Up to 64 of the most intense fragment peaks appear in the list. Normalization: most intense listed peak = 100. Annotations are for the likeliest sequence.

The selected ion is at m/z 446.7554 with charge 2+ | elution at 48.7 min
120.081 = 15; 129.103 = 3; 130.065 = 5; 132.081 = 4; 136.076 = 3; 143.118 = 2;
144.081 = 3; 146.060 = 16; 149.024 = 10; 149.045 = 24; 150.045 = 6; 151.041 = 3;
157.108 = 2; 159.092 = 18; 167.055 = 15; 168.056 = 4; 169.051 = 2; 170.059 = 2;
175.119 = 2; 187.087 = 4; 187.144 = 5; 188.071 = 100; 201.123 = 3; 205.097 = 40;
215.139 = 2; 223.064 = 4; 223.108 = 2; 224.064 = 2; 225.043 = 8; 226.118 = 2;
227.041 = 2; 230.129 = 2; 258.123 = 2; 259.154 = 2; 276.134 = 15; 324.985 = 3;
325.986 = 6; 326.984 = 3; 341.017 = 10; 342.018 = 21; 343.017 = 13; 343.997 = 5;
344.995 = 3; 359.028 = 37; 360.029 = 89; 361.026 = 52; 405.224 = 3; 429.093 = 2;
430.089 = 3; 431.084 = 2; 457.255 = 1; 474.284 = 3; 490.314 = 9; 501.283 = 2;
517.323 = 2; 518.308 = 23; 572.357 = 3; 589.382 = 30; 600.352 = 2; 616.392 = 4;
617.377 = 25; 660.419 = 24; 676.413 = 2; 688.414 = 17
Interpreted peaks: 120.081 (immonium F) | 159.092 (immonium W) | 187.087 (y1-H2O) | 205.097 (y1) | 258.123 (y2-H2O) | 276.134 (y2) | 405.224 (b3) | 490.314 (a4) | 501.283 (b4-NH3) | 518.308 (b4) | 589.382 (a5) | 600.352 (b5-NH3) | 617.377 (b5) | 660.419 (a6) | 688.414 (b6)
Top hit: RFTLVAW, 90%
Mods: none; Molecular formula: C44H65N11O9; Theoretical neutral mass: 891.4967 Da; Explained intensity: 31%; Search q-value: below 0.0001; Protein's organism: Mus musculus; Observed mass: 891.496 Da

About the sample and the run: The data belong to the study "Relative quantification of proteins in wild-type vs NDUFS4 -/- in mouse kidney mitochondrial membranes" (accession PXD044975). The sample was obtained from Mus musculus. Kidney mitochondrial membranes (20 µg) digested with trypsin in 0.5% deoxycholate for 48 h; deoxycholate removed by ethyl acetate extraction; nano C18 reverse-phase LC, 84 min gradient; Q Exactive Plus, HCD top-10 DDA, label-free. Experimental condition: material: kidney mitochondrial membranes; genotype: wild type; health: healthy; time: age 4-5 weeks. The enzyme used for digestion was trypsin. Ion dissociation was performed by HCD.